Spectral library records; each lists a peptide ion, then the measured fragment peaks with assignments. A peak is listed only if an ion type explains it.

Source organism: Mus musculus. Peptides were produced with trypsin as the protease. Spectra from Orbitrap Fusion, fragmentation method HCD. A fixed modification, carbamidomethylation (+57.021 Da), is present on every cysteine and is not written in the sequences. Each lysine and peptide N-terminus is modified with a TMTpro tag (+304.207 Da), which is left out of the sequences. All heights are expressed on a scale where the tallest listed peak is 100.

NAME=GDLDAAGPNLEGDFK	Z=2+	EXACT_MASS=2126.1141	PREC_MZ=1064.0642
n	Peak m/z	rel_int	assignment
1	212.103	9	internal PN
2	305.215	22	cleaved tag
3	451.323	52	y1
4	477.266	52	b2
5	590.349	23	b3
6	598.391	59	y2
7	705.376	100	b4
8	713.419	11	y3
9	770.439	40	y4
10	776.414	46	b5
11	819.458	13	a6
12	847.450	52	b6
13	899.481	31	y5
14	904.473	39	b7
15	1012.569	10	y6
16	1013.573	11	y6 M+1
17	1055.562	14	prec-NH3 2+
18	1115.570	16	b9
19	1116.569	16	b9 M+1
20	1223.662	20	y8
21	1280.678	22	y9
22	1357.697	10	b11
23	1422.753	9	y11
24	1423.756	10	y11 M+1
Est. probability: 99%